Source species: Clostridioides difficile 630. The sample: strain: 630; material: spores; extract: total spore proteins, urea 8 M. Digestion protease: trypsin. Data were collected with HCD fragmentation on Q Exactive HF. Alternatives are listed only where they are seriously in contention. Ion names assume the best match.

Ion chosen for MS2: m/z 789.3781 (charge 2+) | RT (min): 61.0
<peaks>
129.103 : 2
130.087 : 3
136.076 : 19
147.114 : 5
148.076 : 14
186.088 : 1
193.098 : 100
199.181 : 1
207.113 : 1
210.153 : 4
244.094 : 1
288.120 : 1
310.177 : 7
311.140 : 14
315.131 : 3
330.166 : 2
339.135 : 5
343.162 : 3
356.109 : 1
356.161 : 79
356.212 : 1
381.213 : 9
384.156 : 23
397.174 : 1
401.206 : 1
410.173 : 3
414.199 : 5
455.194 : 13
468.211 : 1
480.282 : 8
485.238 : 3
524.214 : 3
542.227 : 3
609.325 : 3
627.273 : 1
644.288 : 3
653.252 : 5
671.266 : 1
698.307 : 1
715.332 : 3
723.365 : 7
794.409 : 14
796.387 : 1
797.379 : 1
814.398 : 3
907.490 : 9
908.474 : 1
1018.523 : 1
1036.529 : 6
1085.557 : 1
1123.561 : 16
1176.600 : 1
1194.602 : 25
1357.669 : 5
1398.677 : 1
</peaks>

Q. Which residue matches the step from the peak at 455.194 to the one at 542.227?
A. That is a gap of 87.033, so it matches serine (S) (residue mass 87.032).

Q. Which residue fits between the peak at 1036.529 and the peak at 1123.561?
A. It works out to 87.032, which fits serine (S) (residue mass 87.032).

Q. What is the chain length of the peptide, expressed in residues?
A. Number of residues: 13.

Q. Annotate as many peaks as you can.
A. 147.11 is y1, 310.18 is y2, 381.21 is y3, 480.28 is y4, 609.33 is y5, 723.37 is y6, 794.41 is y7, 907.49 is y8, 1036.53 is y9, 1123.56 is y10, 1194.60 is y11, 1357.67 is y12, 384.16 is b2, 455.19 is b3, 542.23 is b4, 671.27 is b5, 129.10 is y1-H2O, 130.09 is y1-NH3, 1018.52 is y9-H2O, 1176.60 is y11-H2O, 524.21 is b4-H2O, 653.25 is b5-H2O, 193.10 is a1, 356.16 is a2, 186.09 is internal AN, 244.09 is internal NE, 288.12 is internal ASE, 315.13 is internal ANE, 330.17 is internal SEI, 343.16 is internal NEV, 401.21 is internal ASEI, 414.20 is internal ANEV, 136.08 is Y immonium

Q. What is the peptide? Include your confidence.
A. [+57.0215]-YYASEIANEVAYK 85%

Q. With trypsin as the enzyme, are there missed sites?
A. None were missed.